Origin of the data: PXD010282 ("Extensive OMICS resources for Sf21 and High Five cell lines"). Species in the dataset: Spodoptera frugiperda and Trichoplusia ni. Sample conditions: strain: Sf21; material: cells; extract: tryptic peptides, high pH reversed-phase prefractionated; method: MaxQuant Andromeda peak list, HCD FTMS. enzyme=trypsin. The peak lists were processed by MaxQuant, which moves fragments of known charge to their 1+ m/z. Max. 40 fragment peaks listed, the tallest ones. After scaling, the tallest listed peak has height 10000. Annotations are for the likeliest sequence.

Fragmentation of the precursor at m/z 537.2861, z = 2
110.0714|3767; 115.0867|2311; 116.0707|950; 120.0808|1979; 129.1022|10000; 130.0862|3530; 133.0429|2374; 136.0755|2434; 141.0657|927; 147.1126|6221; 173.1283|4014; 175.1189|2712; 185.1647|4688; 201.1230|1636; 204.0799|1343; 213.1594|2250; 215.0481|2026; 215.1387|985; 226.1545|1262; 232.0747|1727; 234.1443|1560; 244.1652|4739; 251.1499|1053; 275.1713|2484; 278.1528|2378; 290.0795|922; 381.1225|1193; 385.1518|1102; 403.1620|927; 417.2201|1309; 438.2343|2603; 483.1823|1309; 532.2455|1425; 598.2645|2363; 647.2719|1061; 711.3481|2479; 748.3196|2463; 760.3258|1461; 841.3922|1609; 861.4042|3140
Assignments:
ion	m/z
y1-H2O	129.1022
y1	147.1126
y2	244.1652
y1-NH3	130.0862
C(cam) immonium	133.0429
y2-H2O	226.1545
b3-NH3	385.1518
Candidate: QIC(cam)TDVIPK, tentative